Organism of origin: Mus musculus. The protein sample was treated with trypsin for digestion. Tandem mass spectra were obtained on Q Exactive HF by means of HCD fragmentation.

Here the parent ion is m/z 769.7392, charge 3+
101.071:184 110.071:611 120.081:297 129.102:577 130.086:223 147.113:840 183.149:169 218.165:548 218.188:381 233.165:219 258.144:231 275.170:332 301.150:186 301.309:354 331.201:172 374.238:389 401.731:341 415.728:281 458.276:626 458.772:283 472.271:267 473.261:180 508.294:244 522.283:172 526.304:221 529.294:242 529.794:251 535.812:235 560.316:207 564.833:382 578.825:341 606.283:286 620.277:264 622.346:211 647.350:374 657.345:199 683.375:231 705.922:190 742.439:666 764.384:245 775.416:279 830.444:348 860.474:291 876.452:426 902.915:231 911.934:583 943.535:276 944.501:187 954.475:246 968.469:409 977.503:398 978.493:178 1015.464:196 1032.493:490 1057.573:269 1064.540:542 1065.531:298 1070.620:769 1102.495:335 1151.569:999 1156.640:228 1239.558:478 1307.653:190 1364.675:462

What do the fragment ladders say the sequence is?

The precursor is at m/z 769.7392, its charge is 3+, and its neutral mass is 2306.196 Da.

y series read C-terminus first; origin at water plus a proton (19.018):
y1 147.113: +128.095 = K
y2 275.170: +128.057 = Q
y3 374.238: +99.068 = V
y4 560.316: +186.078 = W
y5 647.350: +87.034 = S
y6 775.416: +128.066 = Q
y7 876.452: +101.036 = T
y8 977.503: +101.051 = T
y9 1064.540: +87.037 = S
y10 1151.569: +87.029 = S
y ion 1307.653: +156.084 = a mass that would fit R, or G + V
y ion 1364.675: +57.022 = G
Interval from the last y ion to the full peptide (MH+): 942.53 = a stretch of undetermined residues

b ladder, starting at 1.007 for a proton, read from the N-terminus:
b ion 683.375: +682.368 = a stretch of undetermined residues
b ion 830.444: +147.069 = F
b ion 943.535: +113.091 = L/I
b ion 1057.573: +114.038 = perhaps N, or G + G
b ion 1156.640: +99.067 = V

From b 1057.573, y 1307.653 and the neutral mass: 57.02 = G

Result: <gap 682.368>FLGGVSSTTQSWVQK, incomplete where a mass is shown. I and L are not distinguished.

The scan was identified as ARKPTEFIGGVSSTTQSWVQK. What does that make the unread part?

The gap of 682.368 is ARKPTE, calculated 682.376.
Total: 2306.202 Da calculated, 2306.196 Da from the precursor.

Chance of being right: 0.99
Peak labels:
mz,ion
147.11,y(1)
275.17,y(2)
374.24,y(3)
560.32,y(4)
647.35,y(5)
775.42,y(6)
876.45,y(7)
977.50,y(8)
1064.54,y(9)
1151.57,y(10)
1307.65,y(12)
1364.68,y(13)
683.38,b(6)
830.44,b(7)
415.73,b(7)(2+)
943.54,b(8)
472.27,b(8)(2+)
1057.57,b(10)
529.29,b(10)(2+)
1156.64,b(11)
578.83,b(11)(2+)
622.35,b(12)(2+)
129.10,y(1)-H2O
130.09,y(1)-NH3
258.14,y(2)-NH3
657.35,b(13)-NH3(2+)
301.15,internal GGVS
101.07,immonium Q
120.08,immonium F
529.79,b(10)(2+) isotope